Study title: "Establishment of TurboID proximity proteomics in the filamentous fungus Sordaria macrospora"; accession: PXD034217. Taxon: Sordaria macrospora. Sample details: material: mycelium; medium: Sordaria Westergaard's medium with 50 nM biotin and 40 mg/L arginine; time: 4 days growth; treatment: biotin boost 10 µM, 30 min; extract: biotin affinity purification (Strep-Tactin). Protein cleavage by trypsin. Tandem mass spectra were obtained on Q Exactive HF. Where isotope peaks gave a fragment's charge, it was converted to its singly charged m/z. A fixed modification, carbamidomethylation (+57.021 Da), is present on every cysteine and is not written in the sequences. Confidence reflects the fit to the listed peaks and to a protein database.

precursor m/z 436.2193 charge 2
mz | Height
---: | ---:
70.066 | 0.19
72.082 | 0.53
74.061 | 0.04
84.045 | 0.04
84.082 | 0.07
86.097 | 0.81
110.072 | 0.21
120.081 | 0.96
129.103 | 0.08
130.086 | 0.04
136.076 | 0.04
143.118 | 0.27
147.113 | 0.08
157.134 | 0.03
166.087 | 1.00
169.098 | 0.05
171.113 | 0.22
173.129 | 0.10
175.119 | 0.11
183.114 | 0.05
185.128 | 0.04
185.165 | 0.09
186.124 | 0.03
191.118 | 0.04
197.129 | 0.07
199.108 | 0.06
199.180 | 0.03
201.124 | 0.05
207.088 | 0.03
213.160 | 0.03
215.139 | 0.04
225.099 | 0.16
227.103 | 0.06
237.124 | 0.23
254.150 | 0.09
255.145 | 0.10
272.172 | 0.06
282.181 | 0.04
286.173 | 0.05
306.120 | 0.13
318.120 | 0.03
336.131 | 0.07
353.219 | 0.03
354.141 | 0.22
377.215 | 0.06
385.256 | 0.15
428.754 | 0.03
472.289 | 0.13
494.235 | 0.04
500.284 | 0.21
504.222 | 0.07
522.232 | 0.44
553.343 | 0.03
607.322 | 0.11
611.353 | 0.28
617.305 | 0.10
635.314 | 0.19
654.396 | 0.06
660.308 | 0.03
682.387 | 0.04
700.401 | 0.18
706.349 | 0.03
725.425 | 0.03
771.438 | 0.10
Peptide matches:
* HSEPALAF, high
Mods: none
Elemental formula: C40H58N10O12
Theoretical neutral mass: 870.4236 Da
Precursor error: +0.5 ppm
Bond coverage: 5 of 7
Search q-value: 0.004
Protein: Biotin carboxylase (SMACR_09567, A0A8S8ZG96)
Taxon: Sordaria macrospora
Measured neutral mass: 870.424 Da
Cleavage: one end was not made by the enzyme
Order not shown by the fragments: H1-S2, P4-A5
Assigned peaks:
166.09  y1
120.08  immonium F
86.10  immonium L/I
522.23  b5
237.12  y2
354.14  b3
110.07  immonium H
70.07  immonium P
635.31  b6
225.10  b2
607.32  a6
617.31  b6-H2O
336.13  b3-H2O
504.22  b5-H2O
227.10  internal-EP
199.11  internal-EP-CO
169.10  internal-PA
185.13  internal-AL
84.05  immonium E-H2O
494.24  a5
282.18  internal-PAL
157.13  internal-AL-CO
353.22  internal-PALA
706.35  b7
207.09  b2-H2O